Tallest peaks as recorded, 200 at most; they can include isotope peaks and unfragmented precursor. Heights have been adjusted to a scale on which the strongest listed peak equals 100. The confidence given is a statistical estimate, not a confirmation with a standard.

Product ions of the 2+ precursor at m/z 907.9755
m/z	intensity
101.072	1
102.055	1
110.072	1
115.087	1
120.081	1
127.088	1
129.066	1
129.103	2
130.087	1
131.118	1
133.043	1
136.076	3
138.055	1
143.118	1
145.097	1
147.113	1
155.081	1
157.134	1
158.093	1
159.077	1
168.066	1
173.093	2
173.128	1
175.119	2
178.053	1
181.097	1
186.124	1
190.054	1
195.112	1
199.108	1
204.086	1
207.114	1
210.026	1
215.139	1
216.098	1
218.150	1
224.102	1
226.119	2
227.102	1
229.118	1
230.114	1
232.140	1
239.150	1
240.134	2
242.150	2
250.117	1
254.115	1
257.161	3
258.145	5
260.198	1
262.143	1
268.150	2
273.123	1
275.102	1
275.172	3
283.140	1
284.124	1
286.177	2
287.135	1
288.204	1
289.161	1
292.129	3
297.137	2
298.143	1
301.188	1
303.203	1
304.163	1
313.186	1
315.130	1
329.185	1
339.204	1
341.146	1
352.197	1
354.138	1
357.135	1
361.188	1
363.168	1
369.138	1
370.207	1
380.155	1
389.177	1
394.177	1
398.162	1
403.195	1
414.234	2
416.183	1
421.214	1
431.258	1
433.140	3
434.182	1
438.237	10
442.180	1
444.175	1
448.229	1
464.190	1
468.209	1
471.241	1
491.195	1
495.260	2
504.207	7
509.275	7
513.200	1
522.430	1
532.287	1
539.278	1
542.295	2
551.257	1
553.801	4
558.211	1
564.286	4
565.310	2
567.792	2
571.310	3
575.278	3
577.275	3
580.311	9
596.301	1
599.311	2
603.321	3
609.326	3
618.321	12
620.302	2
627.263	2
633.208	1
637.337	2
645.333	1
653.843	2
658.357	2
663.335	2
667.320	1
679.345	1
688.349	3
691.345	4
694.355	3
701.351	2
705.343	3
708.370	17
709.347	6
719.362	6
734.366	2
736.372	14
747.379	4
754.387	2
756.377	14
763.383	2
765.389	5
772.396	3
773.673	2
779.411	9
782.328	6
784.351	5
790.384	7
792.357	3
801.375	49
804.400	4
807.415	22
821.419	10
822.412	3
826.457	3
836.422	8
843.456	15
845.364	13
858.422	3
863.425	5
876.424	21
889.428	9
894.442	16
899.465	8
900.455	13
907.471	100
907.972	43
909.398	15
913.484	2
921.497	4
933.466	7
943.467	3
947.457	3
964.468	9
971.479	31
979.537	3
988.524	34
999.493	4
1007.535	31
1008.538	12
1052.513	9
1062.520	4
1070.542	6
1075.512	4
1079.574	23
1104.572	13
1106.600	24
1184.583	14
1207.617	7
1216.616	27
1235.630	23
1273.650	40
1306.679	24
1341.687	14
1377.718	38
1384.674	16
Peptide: TALQQGHASLVEAAYQK - confident
Modifications: none; Theoretical neutral mass: 1813.9323 Da; Error: +2.3 ppm; Bond coverage: 15 of 16; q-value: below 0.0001; Stretches of unproven order: T1-A2
Ion assignments: 907.972 precursor(2+), 1273.650 y12, 1377.718 b14, 1007.535 b10, 1216.616 y11, 1306.679 b13, 1106.600 b11, 1079.574 y10, 1235.630 b12, 807.415 b8, 876.424 b9-18, 894.442 b9, 1384.674 y13-17, 736.372 b7, 756.377 y14-18(2+), 1008.538 b10 13C, 618.321 b12(2+), 438.237 y3, 580.311 y5, 899.465 precursor-17(2+), 509.275 y4, 790.384 b8-17, 719.362 b7-17, 709.347 y6, 258.145 y2-17, 765.389 y14(2+), 921.497 y8, 553.801 b11(2+), 691.345 y6-18, 257.161 y2-18, 979.537 a10, 609.326 b12-18(2+), 275.172 y2, 292.129 int(YQ), 136.076 Imm-Y, 637.337 y12(2+), 173.093 b2, 653.843 b13(2+), 414.234 b4, 286.177 b3, 242.150 int(LQ), 129.103 y1-18, 495.260 b10-18(2+), 701.351 y13(2+), 542.295 b5, 599.311 b6, 147.113 y1, 645.333 b13-17(2+), 145.097 a2, 130.087 y1-17, 229.118 int(VE), 370.207 int(LQQ), 363.168 int(AYQ), 421.214 y3-17, 101.072 Imm-Q, 110.072 Imm-H, 313.186 int(ALQ), 155.081 b2-18, 159.077 int(AS), 102.055 Imm-E

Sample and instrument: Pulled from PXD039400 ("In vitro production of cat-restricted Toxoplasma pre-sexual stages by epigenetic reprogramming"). Species listed for the study: Homo sapiens and Toxoplasma gondii RH. Conditions of this sample: strain: RH AP2XII-1 mAID / AP2XI-2 mAID; material: infected human foreskin fibroblast cells; genotype: AP2XII-1 and AP2XI-2 conditional double knockdown (auxin-inducible degron); treatment: indole-3-acetic acid (AP2 depletion); time: 48 h; medium: DMEM with 10% fetal bovine serum. The protease used was trypsin. Instrument = Q Exactive HF.